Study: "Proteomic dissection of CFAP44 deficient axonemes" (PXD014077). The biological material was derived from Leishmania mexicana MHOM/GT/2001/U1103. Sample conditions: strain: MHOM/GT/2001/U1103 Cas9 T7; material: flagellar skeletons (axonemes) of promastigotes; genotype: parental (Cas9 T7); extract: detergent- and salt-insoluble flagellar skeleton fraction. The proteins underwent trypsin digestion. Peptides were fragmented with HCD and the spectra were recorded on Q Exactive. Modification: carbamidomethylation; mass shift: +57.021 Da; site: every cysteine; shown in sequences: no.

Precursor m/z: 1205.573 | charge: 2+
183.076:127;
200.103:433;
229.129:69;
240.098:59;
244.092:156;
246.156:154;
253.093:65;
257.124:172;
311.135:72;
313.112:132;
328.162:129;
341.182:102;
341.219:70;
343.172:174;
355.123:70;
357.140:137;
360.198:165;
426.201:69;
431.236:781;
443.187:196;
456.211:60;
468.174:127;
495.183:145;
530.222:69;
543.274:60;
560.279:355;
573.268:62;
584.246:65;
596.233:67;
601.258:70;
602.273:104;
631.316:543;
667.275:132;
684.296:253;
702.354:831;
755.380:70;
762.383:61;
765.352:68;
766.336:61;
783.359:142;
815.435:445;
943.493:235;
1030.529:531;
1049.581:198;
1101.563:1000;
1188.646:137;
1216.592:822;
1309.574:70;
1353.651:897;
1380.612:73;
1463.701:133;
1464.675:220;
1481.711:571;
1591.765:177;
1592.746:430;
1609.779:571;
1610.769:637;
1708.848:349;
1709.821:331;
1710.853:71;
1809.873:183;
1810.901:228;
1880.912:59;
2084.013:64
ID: AQQDSATVQQHDASQIAAEANAR
P(correct): 0.99
Could also be: nothing close
Calculated mass: 2409.1269 Da
Matched intensity: 82%
Bond coverage: 20 of 22
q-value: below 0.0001
Source protein: Dynein heavy chain (LMXM_28_2880, E9B0B0)
Taxon: Leishmania mexicana
Measured neutral mass: 2409.131 Da
Explained peaks: 183.076: b2-NH3 | 200.103: b2 | 229.129: y2-NH3 | 244.092: internal QD | 246.156: y2 | 253.093: internal HD | 257.124: internal QQ | 311.135: b3-NH3 | 328.162: b3 | 343.172: y3-NH3 | 360.198: y3 | 431.236: y4 | 443.187: b4 | 530.222: b5 | 560.279: y5 | 601.258: b6 | 631.316: y6 | 684.296: b7-H2O | 702.354: y7 | 783.359: b8-H2O | 815.435: y8 | 943.493: y9 | 1030.529: y10 | 1101.563: y11 | 1216.592: y12 | 1309.574: b12 | 1353.651: y13 | 1380.612: b13 | 1463.701: y14-H2O | 1464.675: y14-NH3 | 1481.711: y14 | 1591.765: y15-H2O | 1592.746: y15-NH3 | 1609.779: y15 | 1610.769: y15 iso1 | 1708.848: y16 | 1809.873: y17 | 1880.912: y18